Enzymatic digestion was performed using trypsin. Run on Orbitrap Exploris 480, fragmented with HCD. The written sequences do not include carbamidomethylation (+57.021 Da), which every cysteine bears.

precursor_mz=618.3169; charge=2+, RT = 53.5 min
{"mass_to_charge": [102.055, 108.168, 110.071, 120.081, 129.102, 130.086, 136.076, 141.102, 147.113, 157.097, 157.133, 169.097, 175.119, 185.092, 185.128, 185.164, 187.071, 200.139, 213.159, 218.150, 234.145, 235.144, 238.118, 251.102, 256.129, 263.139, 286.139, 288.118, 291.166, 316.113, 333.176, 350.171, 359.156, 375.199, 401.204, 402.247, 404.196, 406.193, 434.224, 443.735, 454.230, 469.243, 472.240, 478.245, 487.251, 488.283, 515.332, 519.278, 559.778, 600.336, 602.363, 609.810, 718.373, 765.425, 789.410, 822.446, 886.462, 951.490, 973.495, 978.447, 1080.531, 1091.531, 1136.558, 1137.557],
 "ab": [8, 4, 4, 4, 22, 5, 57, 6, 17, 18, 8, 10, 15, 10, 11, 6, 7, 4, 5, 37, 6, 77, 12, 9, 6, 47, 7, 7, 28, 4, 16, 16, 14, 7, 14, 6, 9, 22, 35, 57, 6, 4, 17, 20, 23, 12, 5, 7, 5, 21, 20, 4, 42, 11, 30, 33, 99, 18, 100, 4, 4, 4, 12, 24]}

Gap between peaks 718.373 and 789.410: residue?
Between the peaks lies a gap of 71.037, matching alanine (A), for which the residue mass is 71.037.

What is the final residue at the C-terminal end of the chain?
It is arginine (R).

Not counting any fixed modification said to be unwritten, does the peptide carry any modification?
None to report.

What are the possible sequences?
#1 VYSPATELAER - 99%

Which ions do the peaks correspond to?
973.495 is y9, 886.462 is y8, 235.144 is a2, 136.076 is immonium Y, 443.735 is y8^2, 263.139 is b2, 718.373 is y6, 789.410 is y7, 487.251 is y9^2, 478.245 is y9-H2O^2, 157.097 is int(SP-CO), 350.171 is b3, 175.119 is y1, 238.118 is int(SPA-H2O), 1136.558 is y10, 488.283 is y4, 185.128 is int(LA), 169.097 is int(PA), 185.092 is int(SP), 251.102 is int(YS), 157.133 is int(LA-CO), 102.055 is immonium E, 375.199 is y3, 256.129 is int(SPA), 141.102 is int(PA-CO), 559.778 is y10-H2O^2

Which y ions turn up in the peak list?
y1, y3, y4, y6, y7, y8, y9 and y10.